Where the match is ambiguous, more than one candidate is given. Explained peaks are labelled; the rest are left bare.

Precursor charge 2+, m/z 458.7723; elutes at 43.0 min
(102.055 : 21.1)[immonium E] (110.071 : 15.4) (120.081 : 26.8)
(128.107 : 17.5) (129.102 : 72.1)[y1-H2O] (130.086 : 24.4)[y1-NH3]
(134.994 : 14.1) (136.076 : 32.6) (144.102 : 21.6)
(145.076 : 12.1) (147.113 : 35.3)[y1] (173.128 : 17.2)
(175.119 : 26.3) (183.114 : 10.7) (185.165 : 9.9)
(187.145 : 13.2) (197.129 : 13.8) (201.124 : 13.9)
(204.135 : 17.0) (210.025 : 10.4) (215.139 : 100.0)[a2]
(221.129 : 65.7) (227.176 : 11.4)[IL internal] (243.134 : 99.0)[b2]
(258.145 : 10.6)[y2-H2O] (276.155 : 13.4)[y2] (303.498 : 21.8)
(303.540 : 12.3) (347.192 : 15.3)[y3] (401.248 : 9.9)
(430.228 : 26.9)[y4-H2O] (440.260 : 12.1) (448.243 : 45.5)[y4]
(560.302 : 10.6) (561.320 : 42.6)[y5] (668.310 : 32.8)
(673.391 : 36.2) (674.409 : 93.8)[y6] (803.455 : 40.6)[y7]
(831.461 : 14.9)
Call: LEILTAEK
Certainty: almost certain, 99%
Modified residues: none
Calculated monoisotopic mass: 915.5277 Da
Intensity explained: 57%
Bonds covered: 7 of 7
Neutral mass: 915.530 Da

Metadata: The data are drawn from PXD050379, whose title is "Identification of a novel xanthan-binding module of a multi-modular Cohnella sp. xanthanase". The sample originates from Cohnella sp. The protein sample was treated with trypsin for digestion. Mass spectrometer: Q Exactive HF. Fragmentation method: HCD.